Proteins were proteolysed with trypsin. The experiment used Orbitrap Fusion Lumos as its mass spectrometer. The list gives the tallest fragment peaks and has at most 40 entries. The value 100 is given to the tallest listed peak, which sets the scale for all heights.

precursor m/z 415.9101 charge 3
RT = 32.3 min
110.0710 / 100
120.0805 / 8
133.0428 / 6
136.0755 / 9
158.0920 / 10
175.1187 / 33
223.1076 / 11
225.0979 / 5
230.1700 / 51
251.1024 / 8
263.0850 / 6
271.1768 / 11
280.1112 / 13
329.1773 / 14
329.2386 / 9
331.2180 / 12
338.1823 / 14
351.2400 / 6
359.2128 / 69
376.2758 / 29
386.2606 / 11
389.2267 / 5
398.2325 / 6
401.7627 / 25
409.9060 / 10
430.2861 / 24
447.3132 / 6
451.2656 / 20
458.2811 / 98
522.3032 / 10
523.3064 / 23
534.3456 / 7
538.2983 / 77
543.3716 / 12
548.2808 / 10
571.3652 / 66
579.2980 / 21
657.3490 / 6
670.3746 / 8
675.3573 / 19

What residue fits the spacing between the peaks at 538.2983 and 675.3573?
The interval measures 137.0590 and matches histidine (H), residue mass 137.0589.

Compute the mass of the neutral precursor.
Computed: 1244.708 Da. Method: (m/z − 1.00728) × 3.

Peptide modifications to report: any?
Yes, list a TMT 6/10/11-plex tag on the N-terminus.

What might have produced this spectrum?
1. [TMT6plex]-EVLHSYLR	secure, 99%

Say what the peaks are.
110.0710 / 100 [imm(H)]
120.0805 / 8 [unassigned]
133.0428 / 6 [unassigned]
136.0755 / 9 [imm(Y)]
158.0920 / 10 [y1-NH3]
175.1187 / 33 [y1]
223.1076 / 11 [SY-CO internal]
225.0979 / 5 [HS internal]
230.1700 / 51 [cleaved tag]
251.1024 / 8 [SY internal]
263.0850 / 6 [unassigned]
271.1768 / 11 [y2-NH3]
280.1112 / 13 [unassigned]
329.1773 / 14 [y5-H2O²⁺]
329.2386 / 9 [unassigned]
331.2180 / 12 [a1]
338.1823 / 14 [y5²⁺]
351.2400 / 6 [unassigned]
359.2128 / 69 [b1]
376.2758 / 29 [unassigned]
386.2606 / 11 [unassigned]
389.2267 / 5 [b5-H2O²⁺]
398.2325 / 6 [b5²⁺]
401.7627 / 25 [unassigned]
409.9060 / 10 [p-H2O³⁺]
430.2861 / 24 [a2]
447.3132 / 6 [unassigned]
451.2656 / 20 [y3]
458.2811 / 98 [b2]
522.3032 / 10 [unassigned]
523.3064 / 23 [unassigned]
534.3456 / 7 [unassigned]
538.2983 / 77 [y4]
543.3716 / 12 [a3]
548.2808 / 10 [unassigned]
571.3652 / 66 [b3]
579.2980 / 21 [unassigned]
657.3490 / 6 [y5-H2O]
670.3746 / 8 [unassigned]
675.3573 / 19 [y5]